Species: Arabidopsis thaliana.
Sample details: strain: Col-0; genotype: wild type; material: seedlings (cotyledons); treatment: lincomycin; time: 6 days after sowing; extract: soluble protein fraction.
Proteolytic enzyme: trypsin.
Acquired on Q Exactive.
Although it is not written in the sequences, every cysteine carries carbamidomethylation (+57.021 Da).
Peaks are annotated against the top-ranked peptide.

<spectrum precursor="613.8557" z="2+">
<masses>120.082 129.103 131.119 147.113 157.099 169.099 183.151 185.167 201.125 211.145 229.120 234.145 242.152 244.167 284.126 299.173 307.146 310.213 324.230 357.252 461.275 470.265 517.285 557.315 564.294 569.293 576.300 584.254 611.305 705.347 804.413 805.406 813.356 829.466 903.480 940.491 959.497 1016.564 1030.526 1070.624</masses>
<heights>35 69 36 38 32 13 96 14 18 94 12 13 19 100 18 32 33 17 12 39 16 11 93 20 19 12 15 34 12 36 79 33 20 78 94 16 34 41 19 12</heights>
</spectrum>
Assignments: 147.113 y1, 234.145 y2, 461.275 y5, 576.300 y6, 705.347 y7, 804.413 y8, 903.480 y9, 1016.564 y10, 557.315 y11(2+), 211.145 b2, 324.230 b3, 129.103 y1-18, 183.151 a2, 310.213 internal-PIV
Likeliest peptide: LPIVVEDGGISK
Match confidence: almost certain, 99%
Lower-ranked matches: nothing close
PTMs: none
Elemental formula: C55H95N13O18
Monoisotopic mass: 1225.6918 Da
Precursor error: +4.1 ppm
Intensity explained: 45%
Bond coverage: 9 of 11
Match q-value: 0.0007
Neutral mass: 1225.697 Da